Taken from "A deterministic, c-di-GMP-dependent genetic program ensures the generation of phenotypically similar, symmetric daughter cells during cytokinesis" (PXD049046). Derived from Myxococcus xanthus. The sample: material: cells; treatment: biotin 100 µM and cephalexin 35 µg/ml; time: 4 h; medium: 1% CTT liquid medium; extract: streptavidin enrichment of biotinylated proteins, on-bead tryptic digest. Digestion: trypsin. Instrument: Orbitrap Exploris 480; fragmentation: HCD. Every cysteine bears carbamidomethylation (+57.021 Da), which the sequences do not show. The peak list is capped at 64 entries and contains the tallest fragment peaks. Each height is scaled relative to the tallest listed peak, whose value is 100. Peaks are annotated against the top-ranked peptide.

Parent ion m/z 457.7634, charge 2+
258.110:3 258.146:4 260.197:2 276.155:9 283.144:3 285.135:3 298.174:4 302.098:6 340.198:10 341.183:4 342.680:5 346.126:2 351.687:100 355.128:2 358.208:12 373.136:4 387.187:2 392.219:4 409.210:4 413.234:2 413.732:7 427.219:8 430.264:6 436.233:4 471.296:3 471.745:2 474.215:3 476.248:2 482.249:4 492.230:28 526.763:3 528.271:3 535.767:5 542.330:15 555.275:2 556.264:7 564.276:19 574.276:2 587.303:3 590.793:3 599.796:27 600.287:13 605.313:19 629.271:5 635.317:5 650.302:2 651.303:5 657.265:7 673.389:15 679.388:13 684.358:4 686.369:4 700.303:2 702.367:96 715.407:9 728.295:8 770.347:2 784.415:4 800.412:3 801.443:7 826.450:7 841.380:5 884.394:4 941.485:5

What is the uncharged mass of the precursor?
It comes to 913.512 Da, via (m/z − 1.00728) × 2.

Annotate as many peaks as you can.
  351.69 y6++
  702.37 y6
  492.23 y4
  605.31 y5
  276.16 y2
  427.22 internal-PLSE
  556.26 internal-PLSEE
  342.68 y6-H2O++
  258.15 y2-H2O
  298.17 internal-PLS
  784.42 y7-NH3
  392.22 y7-H2O++
  684.36 y6-H2O
  474.22 y4-H2O
  587.30 y5-H2O
  346.13 internal-SEE
  387.19 y3-H2O

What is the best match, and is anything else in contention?
LVPLSEEK - high, 99%
Likely co-fragmented peptide: TAAGEDFHAINPK/3 at m/z 457.56, with y3 358.21, y4 471.30, y5 542.33, y6 679.39, y8 941.49